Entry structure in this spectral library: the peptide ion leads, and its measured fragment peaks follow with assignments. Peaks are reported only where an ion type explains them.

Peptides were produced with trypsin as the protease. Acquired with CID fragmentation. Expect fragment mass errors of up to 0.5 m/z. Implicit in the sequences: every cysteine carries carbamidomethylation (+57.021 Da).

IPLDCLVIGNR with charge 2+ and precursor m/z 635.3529
'346.07': 151 [y3]
'439.07': 53 [b4]
'459.10': 183 [y4]
'460.05': 62 [y4 13C]
'558.18': 108 [y5]
'559.15': 47 [y5 13C]
'578.84': 1000 [y10^2+]
'599.07': 55 [b5]
'671.12': 58 [y6]
'811.17': 80 [b7]
'812.14': 46 [b7 13C]
'831.20': 87 [y7]
'832.07': 53 [y7 13C]
'946.18': 107 [y8]
'947.17': 69 [y8 13C]
'1059.23': 90 [y9]
'1060.25': 47 [y9 13C]
Est. probability: 99%

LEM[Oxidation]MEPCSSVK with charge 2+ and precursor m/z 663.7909
'390.02': 144 [b3]
'520.98': 101 [b4]
'542.64': 907 [y9^2+]
'607.29': 301 [y10^2+]
'650.06': 500 [b5]
'651.02': 205 [b5 13C]
'677.12': 1000 [y6]
'678.14': 388 [y6 13C]
'806.13': 208 [y7]
'937.14': 261 [y8]
'938.10': 192 [y8 13C]
'1084.13': 151 [y9]
'1085.12': 101 [y9 13C]
Est. probability: 95%

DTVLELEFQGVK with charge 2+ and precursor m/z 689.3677
'298.03': 289 [b3-18]
'303.09': 463 [y3]
'316.00': 204 [b3]
'429.03': 265 [b4]
'430.02': 104 [b4 13C]
'431.12': 232 [y4]
'540.10': 178 [b5-18]
'558.08': 461 [b5]
'559.12': 189 [b5 13C]
'578.12': 696 [y5]
'579.09': 246 [y5 13C]
'581.42': 258 [y10^2+]
'671.09': 577 [b6]
'672.18': 205 [b6 13C]
'680.26': 383 [parent-18^2+]
'707.09': 614 [y6]
'800.09': 458 [b7]
'801.12': 262 [b7 13C]
'820.18': 844 [y7]
'821.18': 471 [y7 13C]
'947.12': 274 [b8]
'948.21': 207 [b8 13C]
'949.19': 565 [y8]
'950.16': 425 [y8 13C]
'1062.28': 451 [y9]
'1063.25': 199 [y9 13C]
'1075.18': 440 [b9]
'1076.16': 244 [b9 13C]
'1231.26': 1000 [b11]
'1232.30': 654 [b11 13C]
Est. probability: 99%